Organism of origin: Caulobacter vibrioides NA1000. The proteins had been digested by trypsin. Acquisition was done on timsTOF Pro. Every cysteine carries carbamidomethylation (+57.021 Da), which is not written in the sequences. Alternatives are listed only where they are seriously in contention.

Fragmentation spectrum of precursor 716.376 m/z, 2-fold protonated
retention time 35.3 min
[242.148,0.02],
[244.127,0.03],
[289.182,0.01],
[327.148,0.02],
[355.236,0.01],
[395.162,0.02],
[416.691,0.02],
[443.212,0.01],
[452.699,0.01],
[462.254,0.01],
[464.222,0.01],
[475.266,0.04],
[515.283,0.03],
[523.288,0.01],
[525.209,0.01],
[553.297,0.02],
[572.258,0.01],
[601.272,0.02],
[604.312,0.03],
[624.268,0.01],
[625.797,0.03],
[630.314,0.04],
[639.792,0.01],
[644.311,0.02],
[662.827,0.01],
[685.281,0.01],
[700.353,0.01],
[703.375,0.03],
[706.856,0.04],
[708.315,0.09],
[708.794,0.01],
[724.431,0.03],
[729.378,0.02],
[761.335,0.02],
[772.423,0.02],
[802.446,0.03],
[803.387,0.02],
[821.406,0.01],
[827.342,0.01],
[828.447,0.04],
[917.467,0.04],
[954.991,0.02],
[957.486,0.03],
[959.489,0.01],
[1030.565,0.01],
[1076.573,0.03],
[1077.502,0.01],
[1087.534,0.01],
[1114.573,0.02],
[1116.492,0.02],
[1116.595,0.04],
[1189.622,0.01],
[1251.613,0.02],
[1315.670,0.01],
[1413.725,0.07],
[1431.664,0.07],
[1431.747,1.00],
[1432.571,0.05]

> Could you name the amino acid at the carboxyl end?
K, lysine.

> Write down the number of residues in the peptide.
Peptide length = 13 residues.

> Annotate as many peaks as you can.
y3 +AAK = 289.182, y4 +W = 475.266, y5 +E = 604.312, y6 +V = 703.375, y7 +V = 802.446, y8 +D = 917.467, y9 +I = 1030.565, b2 +KD = 244.127, b5 +TGI = 515.283, b6 +D = 630.314, b7 +V = 729.378, b8 +V = 828.447, b9 +E = 957.486, precursor = 1431.747

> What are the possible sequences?
#1 KDTGIDVVEWAAK | 99%

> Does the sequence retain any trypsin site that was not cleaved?
1 skipped, after K1.